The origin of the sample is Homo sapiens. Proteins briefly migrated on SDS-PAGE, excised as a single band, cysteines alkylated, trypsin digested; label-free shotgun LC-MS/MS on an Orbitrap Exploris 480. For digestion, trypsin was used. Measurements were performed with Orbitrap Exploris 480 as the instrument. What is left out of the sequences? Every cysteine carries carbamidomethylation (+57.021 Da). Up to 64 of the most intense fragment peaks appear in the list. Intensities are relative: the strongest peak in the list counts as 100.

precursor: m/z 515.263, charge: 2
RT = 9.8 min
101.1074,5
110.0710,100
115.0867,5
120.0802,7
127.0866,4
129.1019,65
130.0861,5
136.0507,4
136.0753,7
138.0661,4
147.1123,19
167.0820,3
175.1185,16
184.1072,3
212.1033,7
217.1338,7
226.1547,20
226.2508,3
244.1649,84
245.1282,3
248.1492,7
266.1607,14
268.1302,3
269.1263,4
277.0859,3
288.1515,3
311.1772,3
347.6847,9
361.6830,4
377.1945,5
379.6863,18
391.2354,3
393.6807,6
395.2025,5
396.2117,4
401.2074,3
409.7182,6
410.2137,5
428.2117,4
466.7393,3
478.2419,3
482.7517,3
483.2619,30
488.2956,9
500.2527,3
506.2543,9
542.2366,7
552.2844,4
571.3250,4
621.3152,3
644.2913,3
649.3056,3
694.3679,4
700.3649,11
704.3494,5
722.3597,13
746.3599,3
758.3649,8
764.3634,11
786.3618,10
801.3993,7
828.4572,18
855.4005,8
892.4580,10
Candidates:
* HKEM[+15.9949]PFPK, 0.99
Formula: C47H72N12O12S | Monoisotopic mass: 1028.5113 Da | Cleavages seen: 7 of 7 | From protein: Beta-casein (CSN2, P02666) | Location: 121-128 | Order not fixed by the main ion series: none
Ion assignments: y(1) at 147.1123; y(2) at 244.1649; y(3) at 391.2354; y(6) at 764.3634; y(7) at 892.4580; b(2) at 266.1607; b(3) at 395.2025; b(4) at 542.2366; b(6) at 786.3618; b(6)^2 at 393.6807; y(1)-18 at 129.1019; y(1)-17 at 130.0861; y(2)-18 at 226.1547; y(5)-64 at 571.3250; y(6)-64 at 700.3649; y(6)-18 at 746.3599; y(7)-64 at 828.4572; b(2)-18 at 248.1492; b(3)-18 at 377.1945; b(4)-64 at 478.2419; b(6)-64 at 722.3597; a(6) at 758.3649; parent-64^2 at 483.2619; parent-18^2 at 506.2543; internal PF-28 at 217.1338; internal PF at 245.1282; internal EM[+15.9949] at 277.0859; imm. K at 101.1074; imm. H at 110.0710; imm. F at 120.0802